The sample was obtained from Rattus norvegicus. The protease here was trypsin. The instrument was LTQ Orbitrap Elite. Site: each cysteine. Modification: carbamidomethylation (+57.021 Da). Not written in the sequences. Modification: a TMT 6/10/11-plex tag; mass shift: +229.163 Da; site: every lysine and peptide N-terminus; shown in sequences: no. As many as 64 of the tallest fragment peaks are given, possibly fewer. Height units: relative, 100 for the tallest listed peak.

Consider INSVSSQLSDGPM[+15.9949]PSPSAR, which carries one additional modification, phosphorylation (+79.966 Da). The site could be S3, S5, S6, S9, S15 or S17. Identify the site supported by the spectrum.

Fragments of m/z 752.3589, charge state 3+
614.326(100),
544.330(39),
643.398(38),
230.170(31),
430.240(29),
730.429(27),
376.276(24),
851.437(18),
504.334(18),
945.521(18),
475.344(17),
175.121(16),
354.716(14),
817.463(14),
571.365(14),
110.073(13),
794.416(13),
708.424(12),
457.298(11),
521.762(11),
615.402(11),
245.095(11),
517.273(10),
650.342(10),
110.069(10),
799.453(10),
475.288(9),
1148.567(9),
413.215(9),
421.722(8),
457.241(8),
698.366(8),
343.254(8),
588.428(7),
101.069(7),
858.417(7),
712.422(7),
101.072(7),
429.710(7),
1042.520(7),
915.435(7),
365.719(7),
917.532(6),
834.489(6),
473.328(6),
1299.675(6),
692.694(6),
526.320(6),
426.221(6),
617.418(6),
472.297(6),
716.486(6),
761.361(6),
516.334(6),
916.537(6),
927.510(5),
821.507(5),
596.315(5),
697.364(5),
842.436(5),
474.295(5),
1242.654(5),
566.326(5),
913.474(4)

The modification lies on S9, hence INSVSSQLS[+79.9663]DGPM[+15.9949]PSPSAR. When tested against b6 at 817.463 and b7 at 945.521, the placement at S9 holds and the placement at S6 does not. Judged by b5 at 730.429, b6 at 817.463 and b7 at 945.521, the fit is to S9 and not to S5. Checked against b3 at 544.330, b4 at 643.398 and b5 at 730.429: S9 fits, no fit for S3.

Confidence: 0.99
Labelled peaks: 614.326 is y6, 544.330 is b3, 643.398 is b4, 230.170 is intact tag, 430.240 is y4, 730.429 is b5, 851.437 is y9-CH4SO, 945.521 is b7, 175.121 is y1, 817.463 is b6, 794.416 is y8-CH4SO, 457.298 is b2, 615.402 is a4, 245.095 is internal-PM[+15.9949], 517.273 is y5, 799.453 is b6-H2O, 413.215 is y4-NH3, 343.254 is b1, 858.417 is y8, 712.422 is b5-H2O, 101.072 is Q immonium, 429.710 is y8^2, 915.435 is y9, 917.532 is a7, 1299.675 is b11-H3PO4, 526.320 is b3-H2O, 761.361 is y7, 516.334 is a3, 927.510 is b7-H2O, 596.315 is y6-H2O, 697.364 is y7-CH4SO, 1242.654 is b10-H3PO4